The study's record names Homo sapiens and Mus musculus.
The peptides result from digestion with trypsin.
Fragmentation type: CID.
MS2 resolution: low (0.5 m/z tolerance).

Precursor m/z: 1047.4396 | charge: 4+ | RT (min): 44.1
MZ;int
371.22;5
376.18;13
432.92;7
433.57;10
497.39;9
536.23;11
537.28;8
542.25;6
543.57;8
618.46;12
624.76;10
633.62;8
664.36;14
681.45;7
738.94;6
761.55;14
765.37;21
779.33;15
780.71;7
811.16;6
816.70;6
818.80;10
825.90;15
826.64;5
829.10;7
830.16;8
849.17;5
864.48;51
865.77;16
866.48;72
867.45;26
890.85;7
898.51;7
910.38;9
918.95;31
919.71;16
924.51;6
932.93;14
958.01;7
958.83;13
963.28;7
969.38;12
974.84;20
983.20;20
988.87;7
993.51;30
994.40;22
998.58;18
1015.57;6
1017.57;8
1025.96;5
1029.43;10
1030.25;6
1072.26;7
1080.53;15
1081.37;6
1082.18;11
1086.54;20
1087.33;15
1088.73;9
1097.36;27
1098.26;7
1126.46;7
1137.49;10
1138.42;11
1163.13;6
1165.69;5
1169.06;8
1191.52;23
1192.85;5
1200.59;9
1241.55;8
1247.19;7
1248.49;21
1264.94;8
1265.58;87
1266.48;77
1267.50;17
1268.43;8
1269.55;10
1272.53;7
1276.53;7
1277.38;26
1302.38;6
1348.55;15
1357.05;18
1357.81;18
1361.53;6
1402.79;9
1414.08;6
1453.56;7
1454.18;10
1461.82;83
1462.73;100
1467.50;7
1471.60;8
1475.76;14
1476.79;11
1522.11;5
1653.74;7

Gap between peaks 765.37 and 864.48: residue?
It works out to 99.11, which fits valine (V) (residue mass 99.07).

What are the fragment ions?
376.18 y1 +K[TMT6plex]
536.23 y2 +C[Carbamidomethyl]
664.36 y3 +Q
779.33 y4 +D
866.48 y5 +S
1029.43 y6 +Y
1086.54 y7 +G
1361.53 y9 +DC[Carbamidomethyl]
681.45 y9 2+
825.90 y11 2+ +EC[Carbamidomethyl]
918.95 y13 2+ +GE
983.20 y14 2+ +Q
1097.36 y16 2+ +VE
1276.53 y20 2+
1461.82 y23 2+ +PIC[Carbamidomethyl]
618.46 b3 +[TMT6plex]-NNC[Carbamidomethyl]
765.37 b4 +F
864.48 b5 +V
993.51 b6 +E
497.39 b6 2+
1080.53 b7 +S
1137.49 b8 +G
1265.58 b9 +Q
1475.76 b11 +PI
1269.55 b21 2+
1248.49 y19 2+ or b9-NH3
867.45 y5 13C
994.40 b6 13C
1030.25 y6 13C
1081.37 b7 13C
1266.48 b9 13C
1476.79 b11 13C

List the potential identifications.
[TMT6plex]-NNC[Carbamidomethyl]FVESGQPIC[Carbamidomethyl]GNGMVEQGEEC[Carbamidomethyl]DC[Carbamidomethyl]GYSDQC[Carbamidomethyl]K[TMT6plex]
Estimated probability: 0.99
Other possibilities: n/a

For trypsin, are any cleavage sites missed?
No.

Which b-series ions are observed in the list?
b3, b4, b5, b6, b7, b8, b9, b11 and b21.

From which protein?
Disintegrin and metalloproteinase domain-containing protein 10 (ADAM10, O14672, Homo sapiens), residues 449 to 480; the same sequence is also encoded elsewhere (other genes: 1).

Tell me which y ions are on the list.
y1, y2, y3, y4, y5, y6, y7, y9, y11, y13, y14, y16, y20 and y23.